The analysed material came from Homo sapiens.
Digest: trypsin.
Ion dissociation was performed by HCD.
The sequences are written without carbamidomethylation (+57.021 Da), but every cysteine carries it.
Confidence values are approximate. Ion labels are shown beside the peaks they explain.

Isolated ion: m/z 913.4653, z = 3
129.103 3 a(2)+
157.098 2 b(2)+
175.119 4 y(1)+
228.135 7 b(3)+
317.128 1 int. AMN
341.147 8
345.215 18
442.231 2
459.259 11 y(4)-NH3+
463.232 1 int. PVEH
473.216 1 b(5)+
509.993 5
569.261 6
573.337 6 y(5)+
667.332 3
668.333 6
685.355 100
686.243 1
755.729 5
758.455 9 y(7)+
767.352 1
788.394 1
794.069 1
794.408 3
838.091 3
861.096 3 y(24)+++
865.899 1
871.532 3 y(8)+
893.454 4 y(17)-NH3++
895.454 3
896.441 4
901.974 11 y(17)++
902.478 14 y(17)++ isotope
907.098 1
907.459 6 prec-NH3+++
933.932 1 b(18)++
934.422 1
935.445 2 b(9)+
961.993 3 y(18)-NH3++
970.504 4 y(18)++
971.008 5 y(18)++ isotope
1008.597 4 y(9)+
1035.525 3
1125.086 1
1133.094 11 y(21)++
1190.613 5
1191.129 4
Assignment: GVAMNPVEHPFGGGNHQHIGKPSTIR isolated at M+1 (confidence 0.50) or GVAMNPVEHPFGGGN[Deamidated]HQHIGKPSTIR (confidence 0.25) or GVAMNPVEHPFGGGNHQ[Deamidated]HIGKPSTIR (confidence 0.15)
Source protein: Large ribosomal subunit protein uL2 (RPL8, P62917)
Precursor neutral mass: 2737.374 Da (M+1 peak)